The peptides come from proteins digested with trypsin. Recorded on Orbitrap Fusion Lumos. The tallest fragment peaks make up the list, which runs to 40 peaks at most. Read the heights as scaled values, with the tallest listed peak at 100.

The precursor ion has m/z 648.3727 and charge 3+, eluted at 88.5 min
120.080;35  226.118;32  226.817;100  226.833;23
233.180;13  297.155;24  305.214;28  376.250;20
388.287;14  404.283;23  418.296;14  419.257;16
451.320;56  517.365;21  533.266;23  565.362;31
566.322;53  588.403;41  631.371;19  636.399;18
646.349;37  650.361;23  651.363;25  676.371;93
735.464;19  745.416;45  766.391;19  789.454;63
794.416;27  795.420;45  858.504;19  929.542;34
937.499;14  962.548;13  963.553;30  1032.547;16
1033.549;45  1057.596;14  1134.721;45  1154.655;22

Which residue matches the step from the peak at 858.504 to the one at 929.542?
Gap of 71.038 observed, consistent with residue mass 71.037 for alanine (A).

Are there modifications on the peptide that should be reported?
Yes. To report: a TMTpro tag on the N-terminus.

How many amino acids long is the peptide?
15 residues in total.

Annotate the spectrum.
- 533.266: y5
- 646.349: y6 +L
- 745.416: y7 +V
- 858.504: y8 +L
- 929.542: y9 +A
- 1057.596: y10 +Q
- 1154.655: y11 +P
- 376.250: b1 +(+304.21)-A
- 676.371: b3 +WN
- 789.454: b4 +L
- 297.155: internal PQA
- 305.214: tag ion

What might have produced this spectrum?
(+304.21)-AWNLPQALVLSAAER (confidence 99%)

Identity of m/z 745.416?
Peak m/z 745.416 -> y7: the last 7 residues (VLSAAER), charge 1+.

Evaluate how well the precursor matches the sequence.
Taking 648.3726 as the calculated m/z, the error equals +0.1 ppm.

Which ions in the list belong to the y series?
y5, y6, y7, y8, y9, y10 and y11.